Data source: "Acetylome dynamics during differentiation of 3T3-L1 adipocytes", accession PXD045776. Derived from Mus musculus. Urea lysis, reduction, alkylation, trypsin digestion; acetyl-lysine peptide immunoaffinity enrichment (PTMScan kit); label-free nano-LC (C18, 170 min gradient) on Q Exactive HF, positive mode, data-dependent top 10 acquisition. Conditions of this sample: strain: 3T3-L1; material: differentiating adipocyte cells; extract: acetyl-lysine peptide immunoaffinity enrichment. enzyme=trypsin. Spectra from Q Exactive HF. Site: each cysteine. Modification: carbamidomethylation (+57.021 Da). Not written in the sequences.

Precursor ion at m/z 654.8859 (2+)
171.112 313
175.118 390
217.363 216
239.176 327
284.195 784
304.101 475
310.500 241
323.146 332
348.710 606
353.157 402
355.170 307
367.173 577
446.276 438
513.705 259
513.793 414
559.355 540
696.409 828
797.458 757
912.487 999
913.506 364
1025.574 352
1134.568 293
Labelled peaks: 175.12 is y1 +R; 446.28 is y3 +K[+42.0106]T; 559.36 is y4 +L; 696.41 is y5 +H; 348.71 is y5++; 797.46 is y6 +T; 912.49 is y7 +D; 1025.57 is y8 +L; 171.11 is b2 +LG; 284.20 is b3 +L
Possible identities:
* LGLLDTHLK[+42.0106]TR (99%)
PTMs: acetylation on K9 | Molecular formula: C58H101N17O17 | Explained intensity: 59% | Bonds covered: 8 of 10 | Protein: Elongation factor 1-gamma (Eef1g, Q9D8N0) | Residues: 139-149